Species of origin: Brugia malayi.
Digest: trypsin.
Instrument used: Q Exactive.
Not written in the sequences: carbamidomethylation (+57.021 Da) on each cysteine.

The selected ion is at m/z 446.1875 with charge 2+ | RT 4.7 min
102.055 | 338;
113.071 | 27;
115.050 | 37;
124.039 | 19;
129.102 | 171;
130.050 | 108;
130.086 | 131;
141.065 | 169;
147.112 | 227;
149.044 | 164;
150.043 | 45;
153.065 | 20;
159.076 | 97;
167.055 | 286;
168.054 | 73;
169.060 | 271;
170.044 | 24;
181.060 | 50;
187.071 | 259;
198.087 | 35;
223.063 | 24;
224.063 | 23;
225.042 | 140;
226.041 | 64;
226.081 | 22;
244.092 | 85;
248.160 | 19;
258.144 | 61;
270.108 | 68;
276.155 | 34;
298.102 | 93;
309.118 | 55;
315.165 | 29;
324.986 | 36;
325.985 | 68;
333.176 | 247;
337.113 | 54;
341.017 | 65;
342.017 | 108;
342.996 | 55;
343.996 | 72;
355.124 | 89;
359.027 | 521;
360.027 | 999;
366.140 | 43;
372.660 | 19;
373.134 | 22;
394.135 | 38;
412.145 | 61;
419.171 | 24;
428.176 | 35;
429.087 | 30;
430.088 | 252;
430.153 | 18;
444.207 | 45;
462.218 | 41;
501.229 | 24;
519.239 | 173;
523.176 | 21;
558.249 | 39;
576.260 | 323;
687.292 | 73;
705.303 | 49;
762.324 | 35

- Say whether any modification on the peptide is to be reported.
  No, none to report.

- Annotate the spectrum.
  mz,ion
147.112,y1
276.155,y2
333.176,y3
462.218,y4
519.239,y5
576.260,y6
705.303,y7
762.324,y8
187.071,b2
373.134,b4
430.153,b5
129.102,y1-H2O
130.086,y1-NH3
258.144,y2-H2O
315.165,y3-H2O
444.207,y4-H2O
501.229,y5-H2O
558.249,y6-H2O
687.292,y7-H2O
372.660,y8-H2O²⁺
169.060,b2-H2O
298.102,b3-H2O
355.124,b4-H2O
412.145,b5-H2O
102.055,a1
159.076,a2
115.050,int(GG)
226.081,int(GEG-H2O)
244.092,int(GEG)

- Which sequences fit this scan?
  EGEGGEGEK (confidence 0.99)

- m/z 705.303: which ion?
  That peak, m/z 705.303, is y7: the last 7 residues (EGGEGEK), charge 1+.

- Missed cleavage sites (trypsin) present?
  No missed cleavages.